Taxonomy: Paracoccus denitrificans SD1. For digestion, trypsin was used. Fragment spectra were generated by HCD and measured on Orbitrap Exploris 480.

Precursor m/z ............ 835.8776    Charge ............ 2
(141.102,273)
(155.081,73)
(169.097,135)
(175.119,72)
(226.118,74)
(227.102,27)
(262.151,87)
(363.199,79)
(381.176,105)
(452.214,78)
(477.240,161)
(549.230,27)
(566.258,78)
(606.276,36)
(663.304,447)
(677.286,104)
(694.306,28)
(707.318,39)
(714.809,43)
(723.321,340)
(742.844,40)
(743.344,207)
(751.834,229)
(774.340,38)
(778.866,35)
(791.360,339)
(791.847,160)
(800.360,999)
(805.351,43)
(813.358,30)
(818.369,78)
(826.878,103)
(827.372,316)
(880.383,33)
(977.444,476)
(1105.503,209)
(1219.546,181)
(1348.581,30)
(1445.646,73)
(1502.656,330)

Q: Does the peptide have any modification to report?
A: None to report.

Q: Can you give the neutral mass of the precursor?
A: 1669.741 Da. Working: subtract the proton mass 1.00728 from the m/z, then multiply by 2.

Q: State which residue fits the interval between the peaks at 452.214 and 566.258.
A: Gap 114.044: asparagine (N), residue mass 114.043.

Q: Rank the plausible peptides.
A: APGPENQWQGENTSR (prob. 99%)

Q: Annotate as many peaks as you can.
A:
175.119 → y1
262.151 → y2
363.199 → y3
477.240 → y4
606.276 → y5
663.304 → y6
791.360 → y7
977.444 → y8
1105.503 → y9
1219.546 → y10
1348.581 → y11
1445.646 → y12
723.321 → y12^2
1502.656 → y13
751.834 → y13^2
800.360 → y14^2
169.097 → b2
226.118 → b3
452.214 → b5
566.258 → b6
694.306 → b7
880.383 → b8
774.340 → y7-NH3
714.809 → y12-NH3^2
791.847 → y14-NH3^2
549.230 → b6-NH3
677.286 → b7-NH3
141.102 → a2
826.878 → p-H2O^2
827.372 → p-NH3^2
155.081 → internal PG
227.102 → internal PE
381.176 → internal PGPE

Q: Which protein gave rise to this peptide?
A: Extracellular solute-binding protein, family 5 (Pden_0608, A1AZM6), residues 474 to 488.

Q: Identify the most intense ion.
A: m/z 800.360 corresponds to y14^2, i.e. the last 14 residues (PGPENQWQGENTSR), charge 2+.

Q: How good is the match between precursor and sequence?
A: Since the calculated m/z is 835.8795, the error works out to -2.3 ppm.

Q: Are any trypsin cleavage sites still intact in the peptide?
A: None present.